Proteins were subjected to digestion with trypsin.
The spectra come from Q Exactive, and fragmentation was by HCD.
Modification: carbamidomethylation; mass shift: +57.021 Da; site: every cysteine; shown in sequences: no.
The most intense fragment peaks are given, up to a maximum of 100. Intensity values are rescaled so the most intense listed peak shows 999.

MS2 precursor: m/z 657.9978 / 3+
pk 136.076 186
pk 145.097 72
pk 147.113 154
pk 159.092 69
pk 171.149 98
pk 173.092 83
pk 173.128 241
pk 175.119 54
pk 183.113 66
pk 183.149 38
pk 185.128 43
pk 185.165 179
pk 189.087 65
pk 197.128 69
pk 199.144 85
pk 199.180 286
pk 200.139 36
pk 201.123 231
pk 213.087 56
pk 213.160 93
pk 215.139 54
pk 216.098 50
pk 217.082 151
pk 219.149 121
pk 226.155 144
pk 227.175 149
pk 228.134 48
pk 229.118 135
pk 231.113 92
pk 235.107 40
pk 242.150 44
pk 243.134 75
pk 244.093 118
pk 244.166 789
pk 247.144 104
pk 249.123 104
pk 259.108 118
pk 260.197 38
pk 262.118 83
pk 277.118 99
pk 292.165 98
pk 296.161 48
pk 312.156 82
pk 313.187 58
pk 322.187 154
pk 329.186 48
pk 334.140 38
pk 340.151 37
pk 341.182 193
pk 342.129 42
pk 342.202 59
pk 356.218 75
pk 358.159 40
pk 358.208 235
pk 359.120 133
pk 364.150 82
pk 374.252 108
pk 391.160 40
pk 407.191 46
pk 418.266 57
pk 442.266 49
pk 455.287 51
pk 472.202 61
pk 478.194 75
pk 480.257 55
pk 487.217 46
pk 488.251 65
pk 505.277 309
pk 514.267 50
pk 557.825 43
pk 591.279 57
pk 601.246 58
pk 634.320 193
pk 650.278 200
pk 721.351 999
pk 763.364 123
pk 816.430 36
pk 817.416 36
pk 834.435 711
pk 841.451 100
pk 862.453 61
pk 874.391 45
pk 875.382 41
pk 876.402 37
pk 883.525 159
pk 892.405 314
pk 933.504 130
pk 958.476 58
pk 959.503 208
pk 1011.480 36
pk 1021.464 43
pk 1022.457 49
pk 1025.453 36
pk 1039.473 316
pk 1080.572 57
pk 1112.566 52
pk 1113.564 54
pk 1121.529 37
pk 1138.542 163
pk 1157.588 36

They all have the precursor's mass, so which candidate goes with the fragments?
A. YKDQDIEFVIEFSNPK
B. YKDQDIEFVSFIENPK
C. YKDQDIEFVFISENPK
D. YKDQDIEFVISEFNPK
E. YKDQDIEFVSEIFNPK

D; YKDQDIEFVISEFNPK. b and y ions matched: 14 for A, 13 for B, 13 for C, 16 for D and 14 for E.

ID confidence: confident, 99%
Assigned peaks:
Y immonium	136.076
y1	147.113
internal-IS-CO	173.128
internal-IS-H2O	183.113
internal-VI-CO	185.165
internal-SE-CO	189.087
internal-IS	201.123
internal-VI	213.160
internal-IE-CO	215.139
internal-DQ-CO	216.098
internal-SE	217.082
internal-FV-CO	219.149
y2-H2O	226.155
internal-DI	229.118
internal-IE	243.134
internal-DQ	244.093
y2	244.166
internal-FV	247.144
internal-EF-CO	249.123
internal-EF-H2O	259.108
internal-FN	262.118
internal-EF	277.118
b2	292.165
internal-DIE-H2O	340.151
y3-NH3	341.182
internal-DIE	358.159
y3	358.208
internal-DQD	359.120
internal-SEF	364.150
internal-EFN	391.160
b3	407.191
internal-DQDI	472.202
internal-SEFN	478.194
internal-KDQD	487.217
y4-NH3	488.251
y4	505.277
y5	634.320
b5	650.278
y6	721.351
b6	763.364
y7-H2O	816.430
y7-NH3	817.416
y7	834.435
b7-H2O	874.391
b7-NH3	875.382
b7	892.405
y8	933.504
a8	1011.480
b8-H2O	1021.464
b8	1039.473
y9	1080.572
b9	1138.542
Likely also present: LIEVIAGVNTPDETVSAIK (3+), giving b2 227.175, y2 260.197, b3 356.218, y4 418.266, b4 455.287, y8 862.453, y9 959.503